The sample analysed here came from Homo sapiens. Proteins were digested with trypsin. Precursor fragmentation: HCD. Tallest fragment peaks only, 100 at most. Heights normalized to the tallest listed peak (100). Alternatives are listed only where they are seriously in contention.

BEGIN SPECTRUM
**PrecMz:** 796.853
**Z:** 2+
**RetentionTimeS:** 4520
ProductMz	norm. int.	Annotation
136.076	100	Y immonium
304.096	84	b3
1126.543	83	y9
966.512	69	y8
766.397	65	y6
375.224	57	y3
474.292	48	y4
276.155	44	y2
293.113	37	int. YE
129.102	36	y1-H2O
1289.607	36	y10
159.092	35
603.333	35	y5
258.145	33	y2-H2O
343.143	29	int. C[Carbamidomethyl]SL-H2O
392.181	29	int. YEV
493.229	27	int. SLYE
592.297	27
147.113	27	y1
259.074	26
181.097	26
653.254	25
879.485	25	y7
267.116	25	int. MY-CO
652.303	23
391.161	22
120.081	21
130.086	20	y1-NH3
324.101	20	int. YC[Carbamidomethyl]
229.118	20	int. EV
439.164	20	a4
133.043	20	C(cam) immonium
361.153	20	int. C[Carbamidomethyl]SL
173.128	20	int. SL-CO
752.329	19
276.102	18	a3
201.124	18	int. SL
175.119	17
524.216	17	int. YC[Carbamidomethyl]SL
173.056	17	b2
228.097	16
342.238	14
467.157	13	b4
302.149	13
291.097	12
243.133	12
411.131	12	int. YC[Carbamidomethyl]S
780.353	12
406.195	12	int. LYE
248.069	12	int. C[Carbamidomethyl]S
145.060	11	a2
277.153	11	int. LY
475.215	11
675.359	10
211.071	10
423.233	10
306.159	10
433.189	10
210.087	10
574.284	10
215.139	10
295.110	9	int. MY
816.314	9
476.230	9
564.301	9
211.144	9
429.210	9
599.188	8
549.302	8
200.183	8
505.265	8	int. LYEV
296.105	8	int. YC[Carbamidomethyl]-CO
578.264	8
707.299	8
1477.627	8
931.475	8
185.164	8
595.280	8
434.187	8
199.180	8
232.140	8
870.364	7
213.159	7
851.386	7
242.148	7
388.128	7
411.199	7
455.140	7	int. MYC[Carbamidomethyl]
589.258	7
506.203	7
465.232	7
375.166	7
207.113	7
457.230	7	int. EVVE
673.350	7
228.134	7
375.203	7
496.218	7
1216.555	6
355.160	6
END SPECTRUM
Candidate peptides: {"N[Deamidated]GMYC[Carbamidomethyl]SLYEVVEK": "99%"}
PTMs: deamidation on N1 and carbamidomethylation on C5; Chemical formula: C69H105N15O24S2; Calculated mass: 1591.6898 Da; Share of listed intensity explained: 64%; From protein: Protein TASOR (TASOR, Q9UK61); Residues: 425-437; Neutral mass: 1591.691 Da; Stretches of unproven order: N1-G2